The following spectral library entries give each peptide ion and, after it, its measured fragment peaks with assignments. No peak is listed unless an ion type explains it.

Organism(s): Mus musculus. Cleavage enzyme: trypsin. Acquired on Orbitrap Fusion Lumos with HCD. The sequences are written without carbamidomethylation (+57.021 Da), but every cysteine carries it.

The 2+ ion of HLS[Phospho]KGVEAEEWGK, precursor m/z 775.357
<peaks>
130.086 = 0.12 <y1-NH3>
147.112 = 0.20 <y1>
159.091 = 0.20 <W immonium>
186.123 = 0.09 <y2-H2O>
204.134 = 0.25 <y2>
223.155 = 0.22 <a2>
251.150 = 0.64 <b2>
320.171 = 0.11 <b3-H3PO4>
390.214 = 0.27 <y3>
519.260 = 0.11 <y4>
653.320 = 0.06 <b12-H3PO4++>
657.832 = 0.06 <y12-H3PO4++>
719.334 = 0.08 <y6>
726.366 = 1.00 <precursor-H3PO4++>
733.392 = 0.06 <b7-H3PO4>
848.378 = 0.09 <y7>
933.480 = 0.12 <b9-H3PO4>
947.444 = 0.06 <y8>
1004.459 = 0.16 <y9>
1062.520 = 0.20 <b10-H3PO4>
1132.554 = 0.13 <y10>
1201.583 = 0.27 <y11-H3PO4>
1248.589 = 0.09 <b11-H3PO4>
1305.621 = 0.07 <b12-H3PO4>
1314.658 = 0.07 <y12-H3PO4>
</peaks>
ID confidence: 0.99

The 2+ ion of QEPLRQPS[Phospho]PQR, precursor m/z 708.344
<peaks>
175.119 = 0.06 <y1>
230.113 = 0.03 <a2>
240.098 = 0.03 <b2-H2O>
258.108 = 0.02 <b2>
400.231 = 0.12 <y3>
530.805 = 0.12 <y9-H3PO4++>
566.305 = 0.07 <y5-H3PO4>
579.794 = 0.02 <y9++>
624.345 = 0.02 <b5>
659.355 = 1.00 <precursor-H3PO4++>
694.363 = 0.02 <y6-H3PO4>
699.339 = 0.03 <precursor-H2O++>
699.832 = 0.13 <precursor-NH3++>
735.379 = 0.02 <b6-NH3>
752.404 = 0.03 <b6>
918.479 = 0.07 <b8-H3PO4>
1060.594 = 0.01 <y9-H3PO4>
1143.588 = 0.02 <b10-H3PO4>
</peaks>
ID confidence: 0.99